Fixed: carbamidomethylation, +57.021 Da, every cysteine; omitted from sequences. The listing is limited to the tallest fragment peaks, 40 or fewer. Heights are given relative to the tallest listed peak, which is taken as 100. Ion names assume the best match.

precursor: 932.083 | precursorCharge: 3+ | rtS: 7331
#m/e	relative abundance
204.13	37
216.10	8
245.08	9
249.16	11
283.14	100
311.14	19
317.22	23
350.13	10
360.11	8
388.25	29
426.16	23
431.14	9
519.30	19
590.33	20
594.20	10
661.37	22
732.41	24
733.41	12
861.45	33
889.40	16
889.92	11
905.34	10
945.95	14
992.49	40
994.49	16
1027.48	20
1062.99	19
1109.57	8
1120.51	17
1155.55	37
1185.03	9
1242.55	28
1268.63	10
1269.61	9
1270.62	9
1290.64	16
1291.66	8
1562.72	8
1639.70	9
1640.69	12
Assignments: nothing assigned
Call: no reliable match

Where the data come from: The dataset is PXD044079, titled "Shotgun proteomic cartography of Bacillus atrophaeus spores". The material is from Bacillus atrophaeus ATCC 9372. Experimental condition: strain: ATCC 9372; material: spores; extract: SDS-PAGE single band, trypsin digest. Digestion enzyme: trypsin. Data were collected on Q Exactive HF.